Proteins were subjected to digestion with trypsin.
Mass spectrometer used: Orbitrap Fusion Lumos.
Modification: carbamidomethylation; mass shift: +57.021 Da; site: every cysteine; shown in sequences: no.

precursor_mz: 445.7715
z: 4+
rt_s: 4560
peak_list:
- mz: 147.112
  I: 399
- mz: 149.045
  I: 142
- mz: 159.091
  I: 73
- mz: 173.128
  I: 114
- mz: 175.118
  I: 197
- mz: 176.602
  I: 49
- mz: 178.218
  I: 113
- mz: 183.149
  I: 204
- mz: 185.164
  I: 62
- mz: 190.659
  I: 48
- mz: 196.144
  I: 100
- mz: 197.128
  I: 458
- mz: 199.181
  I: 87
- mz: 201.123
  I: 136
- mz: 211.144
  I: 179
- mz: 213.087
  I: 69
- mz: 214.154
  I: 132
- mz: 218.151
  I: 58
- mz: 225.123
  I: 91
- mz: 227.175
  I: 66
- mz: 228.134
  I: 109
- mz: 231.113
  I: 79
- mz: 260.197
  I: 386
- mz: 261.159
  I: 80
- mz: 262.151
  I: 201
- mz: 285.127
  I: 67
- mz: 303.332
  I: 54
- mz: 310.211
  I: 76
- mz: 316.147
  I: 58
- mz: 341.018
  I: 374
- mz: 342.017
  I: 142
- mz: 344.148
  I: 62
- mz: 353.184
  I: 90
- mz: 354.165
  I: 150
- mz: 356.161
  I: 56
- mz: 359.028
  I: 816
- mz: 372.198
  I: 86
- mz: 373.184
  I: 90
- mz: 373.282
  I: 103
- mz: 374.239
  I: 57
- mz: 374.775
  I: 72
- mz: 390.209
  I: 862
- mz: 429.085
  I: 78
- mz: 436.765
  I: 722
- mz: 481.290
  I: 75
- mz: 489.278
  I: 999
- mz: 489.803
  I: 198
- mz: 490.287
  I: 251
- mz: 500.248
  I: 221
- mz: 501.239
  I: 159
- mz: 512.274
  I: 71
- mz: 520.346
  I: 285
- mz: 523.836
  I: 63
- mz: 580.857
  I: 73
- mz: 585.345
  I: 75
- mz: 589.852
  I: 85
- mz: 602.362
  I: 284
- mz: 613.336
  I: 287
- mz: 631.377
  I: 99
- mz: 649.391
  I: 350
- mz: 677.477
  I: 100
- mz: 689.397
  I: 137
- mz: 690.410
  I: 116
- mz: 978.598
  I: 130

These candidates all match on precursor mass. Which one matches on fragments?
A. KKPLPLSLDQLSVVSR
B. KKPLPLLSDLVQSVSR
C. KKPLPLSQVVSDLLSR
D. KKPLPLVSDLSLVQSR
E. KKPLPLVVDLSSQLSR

D (KKPLPLVSDLSLVQSR).

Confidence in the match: very strong, 99%
Explained peaks:
  175.118 y1
  262.151 y2
  310.211 int. PLV
  372.198 y3-H2O
  373.184 y3-NH3
  390.209 y3
  481.290 b9-NH3^2
  489.278 y4
  489.803 b9^2
  512.274 int. PLVSD
  520.346 int. PLPLV
  580.857 b11-H2O^2
  602.362 y5
  677.477 b6
  689.397 y6
  978.598 b9